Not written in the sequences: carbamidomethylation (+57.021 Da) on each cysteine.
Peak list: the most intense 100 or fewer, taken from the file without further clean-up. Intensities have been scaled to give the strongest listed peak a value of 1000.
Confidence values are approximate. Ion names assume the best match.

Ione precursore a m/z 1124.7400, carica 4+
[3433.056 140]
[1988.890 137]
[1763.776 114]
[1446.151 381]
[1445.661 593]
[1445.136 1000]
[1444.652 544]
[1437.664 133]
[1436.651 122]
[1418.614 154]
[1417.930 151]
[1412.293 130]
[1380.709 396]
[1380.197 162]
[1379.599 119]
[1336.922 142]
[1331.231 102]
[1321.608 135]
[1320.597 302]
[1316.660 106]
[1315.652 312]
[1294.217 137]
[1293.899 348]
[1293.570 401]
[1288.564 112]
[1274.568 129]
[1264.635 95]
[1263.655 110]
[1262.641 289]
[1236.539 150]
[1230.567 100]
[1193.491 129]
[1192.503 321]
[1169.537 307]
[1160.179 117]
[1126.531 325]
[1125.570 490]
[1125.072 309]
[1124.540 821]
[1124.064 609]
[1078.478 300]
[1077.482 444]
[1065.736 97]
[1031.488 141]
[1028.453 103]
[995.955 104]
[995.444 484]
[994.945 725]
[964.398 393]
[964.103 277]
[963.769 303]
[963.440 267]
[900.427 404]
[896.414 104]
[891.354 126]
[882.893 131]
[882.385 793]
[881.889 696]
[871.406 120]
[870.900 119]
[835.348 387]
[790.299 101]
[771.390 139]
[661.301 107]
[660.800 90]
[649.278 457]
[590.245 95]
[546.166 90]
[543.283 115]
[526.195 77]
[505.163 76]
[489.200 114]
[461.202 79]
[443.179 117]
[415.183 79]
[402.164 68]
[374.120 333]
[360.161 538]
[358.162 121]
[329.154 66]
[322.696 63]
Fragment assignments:
649.278  y5+
835.348  y7+ +AD
964.398  y8+ +E
1077.482  y9+ +L
1192.503  y10+ +D
1320.597  y11+ +K
660.800  y11++
881.889  y15++
1988.890  y17+ +PE
994.945  y17++
1444.652  y25++
963.440  y25+++
360.161  b3+ +MLD
489.200  b4+ +E
790.299  b7+ +EGD
891.354  b8+ +T
1418.614  y12-NH3+
1293.570  b23-H2O++
358.162  internal LDE
374.120  internal DEE
402.164  internal GDTQ
415.183  internal PSET
443.179  internal PTED
543.283  internal PSETK
661.301  y11++ iso1
882.385  y15++ iso1
882.893  y15++ iso2
963.769  y25+++ iso1
964.103  y25+++ iso2
995.444  y17++ iso1
1078.478  y9+ iso1
1321.608  y11+ iso1
Proposed sequence: MLDEEGDTQTEETQPSETKEVEPEPTEDKDLEADEEDTR with an M+1 precursor, 90%
Explained intensity: 48%; Cleavages seen: 13 of 38; Taxon: Homo sapiens

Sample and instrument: Taxonomy: Homo sapiens. The sample: material: colon mucosa biopsy (sigmoid); clinical group: healthy control; method: nanoLC C18, Q Exactive Plus, positive DDA, label-free. For these spectra the fragmentation method was HCD.